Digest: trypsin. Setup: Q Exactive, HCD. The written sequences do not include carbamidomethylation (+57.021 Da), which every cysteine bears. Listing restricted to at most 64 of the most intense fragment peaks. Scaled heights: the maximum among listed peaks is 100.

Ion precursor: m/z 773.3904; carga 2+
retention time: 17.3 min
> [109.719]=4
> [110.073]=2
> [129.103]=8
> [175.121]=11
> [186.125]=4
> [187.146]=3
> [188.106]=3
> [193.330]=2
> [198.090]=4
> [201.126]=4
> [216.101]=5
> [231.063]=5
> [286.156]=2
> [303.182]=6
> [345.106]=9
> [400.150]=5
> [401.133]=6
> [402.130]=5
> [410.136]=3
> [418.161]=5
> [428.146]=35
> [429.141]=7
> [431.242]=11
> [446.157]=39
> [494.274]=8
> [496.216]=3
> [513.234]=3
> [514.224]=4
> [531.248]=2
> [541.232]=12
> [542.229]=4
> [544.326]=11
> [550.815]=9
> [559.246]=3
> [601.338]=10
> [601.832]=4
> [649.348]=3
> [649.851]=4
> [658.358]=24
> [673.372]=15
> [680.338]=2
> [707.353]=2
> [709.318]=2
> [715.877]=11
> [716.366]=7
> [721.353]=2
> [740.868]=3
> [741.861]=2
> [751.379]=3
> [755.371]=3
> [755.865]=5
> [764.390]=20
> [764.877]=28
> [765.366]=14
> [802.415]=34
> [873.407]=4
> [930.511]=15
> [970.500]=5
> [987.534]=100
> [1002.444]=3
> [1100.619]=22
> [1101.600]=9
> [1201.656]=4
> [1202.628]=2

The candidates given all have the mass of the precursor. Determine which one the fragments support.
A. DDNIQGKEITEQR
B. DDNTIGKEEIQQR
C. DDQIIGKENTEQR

It's B: DDNTIGKEEIQQR. Matches (b and y ions) = 8 for A, 21 for B and 5 for C.

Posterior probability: 0.99
Matched peaks:
y1 +R: 175.121
y2 +Q: 303.182
y3 +Q: 431.242
y4 +I: 544.326
y5 +E: 673.372
y6 +E: 802.415
y7 +K: 930.511
y8 +G: 987.534
y8++: 494.274
y9 +I: 1100.619
y9++: 550.815
y10 +T: 1201.656
y10++: 601.338
y11++ +N: 658.358
y12++ +D: 715.877
b2 +DD: 231.063
b3 +N: 345.106
b4 +T: 446.157
b5 +I: 559.246
b8 +GKE: 873.407
b9 +E: 1002.444
y2-NH3: 286.156
y8-NH3: 970.500
y11-H2O++: 649.348
y11-NH3++: 649.851
y12-NH3++: 707.353
b4-H2O: 428.146
b5-H2O: 541.232
a4: 418.161
a5: 531.248
p-H2O++: 764.390
p-NH3++: 764.877
int(GK): 186.125
int(NT-CO): 188.106
int(NT-H2O): 198.090
int(NT): 216.101